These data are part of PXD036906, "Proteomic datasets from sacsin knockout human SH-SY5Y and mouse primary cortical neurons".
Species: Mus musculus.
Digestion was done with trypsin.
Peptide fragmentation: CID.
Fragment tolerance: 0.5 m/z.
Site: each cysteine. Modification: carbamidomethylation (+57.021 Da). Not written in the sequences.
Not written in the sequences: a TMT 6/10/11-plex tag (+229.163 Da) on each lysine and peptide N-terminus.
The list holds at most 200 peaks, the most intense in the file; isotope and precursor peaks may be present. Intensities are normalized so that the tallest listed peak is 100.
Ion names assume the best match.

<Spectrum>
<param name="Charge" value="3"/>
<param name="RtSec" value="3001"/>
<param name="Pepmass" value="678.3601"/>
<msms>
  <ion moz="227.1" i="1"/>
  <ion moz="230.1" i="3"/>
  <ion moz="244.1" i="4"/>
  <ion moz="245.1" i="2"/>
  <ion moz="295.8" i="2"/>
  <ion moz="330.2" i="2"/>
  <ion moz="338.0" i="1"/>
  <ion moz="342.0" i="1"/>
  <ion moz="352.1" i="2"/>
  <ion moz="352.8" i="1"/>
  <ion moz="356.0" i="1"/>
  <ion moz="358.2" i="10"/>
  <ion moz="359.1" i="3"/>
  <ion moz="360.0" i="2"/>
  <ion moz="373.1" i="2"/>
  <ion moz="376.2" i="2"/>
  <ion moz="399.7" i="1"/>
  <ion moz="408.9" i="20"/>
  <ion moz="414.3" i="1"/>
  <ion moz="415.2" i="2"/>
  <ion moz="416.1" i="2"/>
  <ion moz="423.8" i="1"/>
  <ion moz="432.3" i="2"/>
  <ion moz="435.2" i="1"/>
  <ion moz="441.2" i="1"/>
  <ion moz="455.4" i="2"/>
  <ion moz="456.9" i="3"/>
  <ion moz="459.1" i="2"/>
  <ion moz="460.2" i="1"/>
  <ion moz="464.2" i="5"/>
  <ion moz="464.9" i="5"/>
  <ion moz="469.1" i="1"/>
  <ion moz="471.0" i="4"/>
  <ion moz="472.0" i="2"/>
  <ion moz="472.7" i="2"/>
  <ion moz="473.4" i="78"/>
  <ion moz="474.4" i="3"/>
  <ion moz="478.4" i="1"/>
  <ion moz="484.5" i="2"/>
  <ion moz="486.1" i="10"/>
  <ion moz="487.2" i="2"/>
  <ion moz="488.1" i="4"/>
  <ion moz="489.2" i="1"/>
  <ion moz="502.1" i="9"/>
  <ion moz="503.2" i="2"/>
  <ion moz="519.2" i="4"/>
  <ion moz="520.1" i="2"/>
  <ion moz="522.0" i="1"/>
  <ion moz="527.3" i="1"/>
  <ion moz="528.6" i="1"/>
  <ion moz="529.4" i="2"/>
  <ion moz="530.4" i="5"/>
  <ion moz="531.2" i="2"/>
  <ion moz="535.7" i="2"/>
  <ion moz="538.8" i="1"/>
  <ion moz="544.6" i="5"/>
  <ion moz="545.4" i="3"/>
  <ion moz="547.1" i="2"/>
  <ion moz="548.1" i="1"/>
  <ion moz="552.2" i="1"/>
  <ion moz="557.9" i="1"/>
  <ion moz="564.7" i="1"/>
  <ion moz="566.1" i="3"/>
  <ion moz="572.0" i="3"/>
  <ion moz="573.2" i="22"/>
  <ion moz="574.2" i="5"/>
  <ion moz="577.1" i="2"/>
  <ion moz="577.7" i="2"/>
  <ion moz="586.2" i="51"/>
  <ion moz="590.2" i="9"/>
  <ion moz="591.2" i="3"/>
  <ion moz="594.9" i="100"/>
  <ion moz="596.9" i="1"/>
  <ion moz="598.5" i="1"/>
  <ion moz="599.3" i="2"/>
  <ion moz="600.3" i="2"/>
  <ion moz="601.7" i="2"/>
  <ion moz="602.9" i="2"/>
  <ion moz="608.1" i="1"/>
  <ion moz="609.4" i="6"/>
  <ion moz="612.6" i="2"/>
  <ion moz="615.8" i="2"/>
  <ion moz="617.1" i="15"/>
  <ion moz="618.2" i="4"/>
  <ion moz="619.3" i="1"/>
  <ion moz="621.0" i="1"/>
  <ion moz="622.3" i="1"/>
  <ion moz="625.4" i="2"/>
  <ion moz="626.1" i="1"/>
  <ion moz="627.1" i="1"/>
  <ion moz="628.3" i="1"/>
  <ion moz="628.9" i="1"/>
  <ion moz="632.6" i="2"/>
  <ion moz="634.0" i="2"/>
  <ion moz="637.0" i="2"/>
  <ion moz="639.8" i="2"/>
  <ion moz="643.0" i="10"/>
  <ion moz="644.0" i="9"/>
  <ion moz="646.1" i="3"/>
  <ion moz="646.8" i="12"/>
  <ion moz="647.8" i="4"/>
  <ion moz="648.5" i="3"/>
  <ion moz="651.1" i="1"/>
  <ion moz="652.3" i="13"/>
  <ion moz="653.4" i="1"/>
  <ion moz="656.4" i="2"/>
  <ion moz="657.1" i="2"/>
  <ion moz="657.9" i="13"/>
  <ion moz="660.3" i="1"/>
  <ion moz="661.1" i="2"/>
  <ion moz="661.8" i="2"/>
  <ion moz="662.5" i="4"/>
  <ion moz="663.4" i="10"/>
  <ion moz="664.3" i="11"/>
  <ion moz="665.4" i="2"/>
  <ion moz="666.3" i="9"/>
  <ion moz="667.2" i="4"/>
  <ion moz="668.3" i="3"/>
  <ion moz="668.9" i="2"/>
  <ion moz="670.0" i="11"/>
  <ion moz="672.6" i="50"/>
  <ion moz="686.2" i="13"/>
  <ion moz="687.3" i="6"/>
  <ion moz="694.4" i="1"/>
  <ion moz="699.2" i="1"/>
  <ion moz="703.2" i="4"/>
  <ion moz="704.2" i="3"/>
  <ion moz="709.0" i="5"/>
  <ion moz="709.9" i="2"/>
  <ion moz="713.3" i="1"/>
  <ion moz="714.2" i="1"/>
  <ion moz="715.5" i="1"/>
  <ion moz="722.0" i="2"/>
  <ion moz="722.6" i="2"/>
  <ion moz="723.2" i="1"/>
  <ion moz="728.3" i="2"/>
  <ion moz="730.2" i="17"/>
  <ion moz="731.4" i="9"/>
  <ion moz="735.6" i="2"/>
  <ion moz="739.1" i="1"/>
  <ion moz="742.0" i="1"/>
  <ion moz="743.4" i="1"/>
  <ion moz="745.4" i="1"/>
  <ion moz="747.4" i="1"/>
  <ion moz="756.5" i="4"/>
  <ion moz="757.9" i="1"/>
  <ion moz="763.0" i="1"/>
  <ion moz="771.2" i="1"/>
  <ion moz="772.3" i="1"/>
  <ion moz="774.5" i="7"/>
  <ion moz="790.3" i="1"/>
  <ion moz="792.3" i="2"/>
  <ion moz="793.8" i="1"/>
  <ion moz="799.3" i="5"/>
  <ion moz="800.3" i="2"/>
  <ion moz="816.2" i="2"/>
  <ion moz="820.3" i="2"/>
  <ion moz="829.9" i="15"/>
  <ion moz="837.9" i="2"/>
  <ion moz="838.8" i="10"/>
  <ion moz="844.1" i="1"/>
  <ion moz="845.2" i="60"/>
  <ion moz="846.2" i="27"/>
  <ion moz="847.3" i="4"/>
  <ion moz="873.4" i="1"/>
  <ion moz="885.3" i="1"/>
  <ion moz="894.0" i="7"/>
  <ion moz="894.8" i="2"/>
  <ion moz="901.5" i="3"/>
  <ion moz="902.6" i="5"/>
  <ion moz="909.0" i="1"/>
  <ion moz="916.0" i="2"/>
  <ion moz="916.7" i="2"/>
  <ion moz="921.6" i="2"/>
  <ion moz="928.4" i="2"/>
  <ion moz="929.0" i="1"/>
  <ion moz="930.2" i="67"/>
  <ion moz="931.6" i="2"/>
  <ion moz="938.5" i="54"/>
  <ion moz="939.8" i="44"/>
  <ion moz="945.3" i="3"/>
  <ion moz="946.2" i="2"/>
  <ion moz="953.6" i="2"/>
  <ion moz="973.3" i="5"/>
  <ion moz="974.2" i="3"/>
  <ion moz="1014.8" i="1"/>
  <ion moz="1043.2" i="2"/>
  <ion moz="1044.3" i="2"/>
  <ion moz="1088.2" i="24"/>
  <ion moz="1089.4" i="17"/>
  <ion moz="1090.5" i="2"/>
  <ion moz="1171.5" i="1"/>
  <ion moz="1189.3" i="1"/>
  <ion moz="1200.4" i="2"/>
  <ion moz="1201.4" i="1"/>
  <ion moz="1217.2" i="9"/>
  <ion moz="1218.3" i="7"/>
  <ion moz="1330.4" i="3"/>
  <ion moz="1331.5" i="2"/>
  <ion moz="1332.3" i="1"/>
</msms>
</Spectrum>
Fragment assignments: b1 358.2, b1 isotope 359.1, y7 2+ 408.9, y8 2+ 473.4, b2 486.1, b2 isotope 487.2, y4-NH3 502.1, y4-NH3 isotope 503.2, y4 519.2, y4 isotope 520.1, b7 2+ 544.6, y5 590.2, y5 isotope 591.2, y10 2+ 594.9, b3 617.1, b3 isotope 618.2, y11 2+ 652.3, b9 2+ 666.3, y6-NH3 686.2, y6-NH3 isotope 687.3, y6 703.2, b4 730.2, y14 2+ 838.8, b5 845.2, b5 isotope 846.2, b14 2+ 930.2, y8 945.3, y8 isotope 946.2, b6 973.3, b6 isotope 974.2, b7 1088.2, b7 isotope 1089.4, b8 1217.2, b8 isotope 1218.3, b9 1330.4, b9 isotope 1331.5
Proposed peptide: QQMLDQDELLASTRR
Confidence in the match: 99%
Modifications: only the fixed ones
Molecular formula: C81[13C]4H146N25[15N]O29S
Theoretical neutral mass: 2032.0574 Da
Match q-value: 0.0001
Observed mass: 2032.058 Da
Residues whose order the peaks leave open: S12-R14